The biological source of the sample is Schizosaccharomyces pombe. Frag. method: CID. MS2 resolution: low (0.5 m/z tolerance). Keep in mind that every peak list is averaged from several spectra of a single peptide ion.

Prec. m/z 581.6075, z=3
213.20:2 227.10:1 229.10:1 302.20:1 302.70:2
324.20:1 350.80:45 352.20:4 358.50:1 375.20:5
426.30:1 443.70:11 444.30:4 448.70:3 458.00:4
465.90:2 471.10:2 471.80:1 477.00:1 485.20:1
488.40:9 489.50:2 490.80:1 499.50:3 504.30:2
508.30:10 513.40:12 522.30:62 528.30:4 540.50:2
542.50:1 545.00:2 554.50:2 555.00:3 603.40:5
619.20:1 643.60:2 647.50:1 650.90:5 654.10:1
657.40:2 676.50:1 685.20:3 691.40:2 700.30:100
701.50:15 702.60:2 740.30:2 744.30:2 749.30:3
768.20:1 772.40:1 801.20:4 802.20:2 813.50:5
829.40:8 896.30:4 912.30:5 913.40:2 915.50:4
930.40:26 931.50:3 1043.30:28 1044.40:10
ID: GADAQADDGEIPDLVEK (0.99)
Modifications: none
Calculated monoisotopic mass: 1741.8006 Da
From protein: Nascent polypeptide-associated complex subunit beta (btf3, Q92371)
Position in protein: 130-146
Labelled peaks: y6 700.30 | b11++ 522.30 | y6++ 350.80 | b11 1043.30 | b10 930.40 | b11-H2O++ 513.40 | b11 13C 1044.40 | y4 488.40 | y12++ 650.90 | y3 375.20 | y7 813.50 | y5 603.40 | b10-H2O 912.30 | b9 801.20 | b10 13C 931.50 | y4 13C 489.50 | b10-H2O 13C 913.40 | b9 13C 802.20